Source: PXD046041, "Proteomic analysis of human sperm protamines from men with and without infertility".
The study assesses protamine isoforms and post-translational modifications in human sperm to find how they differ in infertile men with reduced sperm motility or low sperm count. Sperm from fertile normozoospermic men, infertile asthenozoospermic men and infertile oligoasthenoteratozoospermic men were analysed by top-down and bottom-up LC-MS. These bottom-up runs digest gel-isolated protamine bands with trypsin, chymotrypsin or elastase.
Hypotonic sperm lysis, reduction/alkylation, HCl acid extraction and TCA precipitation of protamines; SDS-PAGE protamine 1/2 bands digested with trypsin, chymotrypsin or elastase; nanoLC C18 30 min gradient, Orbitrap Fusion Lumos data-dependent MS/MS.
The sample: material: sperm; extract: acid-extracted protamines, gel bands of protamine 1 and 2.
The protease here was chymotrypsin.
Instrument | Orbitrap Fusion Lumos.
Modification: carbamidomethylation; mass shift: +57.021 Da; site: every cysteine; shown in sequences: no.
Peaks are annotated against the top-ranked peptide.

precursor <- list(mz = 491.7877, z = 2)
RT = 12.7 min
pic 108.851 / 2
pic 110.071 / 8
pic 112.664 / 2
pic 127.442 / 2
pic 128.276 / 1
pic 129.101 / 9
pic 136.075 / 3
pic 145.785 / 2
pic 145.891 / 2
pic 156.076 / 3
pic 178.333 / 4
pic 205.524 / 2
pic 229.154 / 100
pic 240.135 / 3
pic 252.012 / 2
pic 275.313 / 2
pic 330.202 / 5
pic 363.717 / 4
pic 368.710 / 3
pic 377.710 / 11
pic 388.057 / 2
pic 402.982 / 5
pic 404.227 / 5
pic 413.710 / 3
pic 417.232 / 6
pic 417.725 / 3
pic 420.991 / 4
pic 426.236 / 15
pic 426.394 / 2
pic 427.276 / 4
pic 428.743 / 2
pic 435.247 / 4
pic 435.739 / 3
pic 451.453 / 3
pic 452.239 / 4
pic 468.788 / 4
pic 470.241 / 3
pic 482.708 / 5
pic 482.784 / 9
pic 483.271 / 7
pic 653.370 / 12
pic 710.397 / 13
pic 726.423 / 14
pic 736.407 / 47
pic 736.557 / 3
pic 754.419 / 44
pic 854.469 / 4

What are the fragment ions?
229.154 y2, 330.202 y3, 854.469 y8, 427.276 b4, 653.370 b6, 754.419 b7, 377.710 b7 2+, 426.236 b8 2+, 736.407 b7-H2O, 368.710 b7-H2O 2+, 417.232 b8-H2O 2+, 417.725 b8-NH3 2+, 726.423 a7, 482.784 precursor-H2O 2+, 483.271 precursor-NH3 2+

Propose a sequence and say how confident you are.
KARAPETPL
Estimated confidence: confident
Other contenders: none found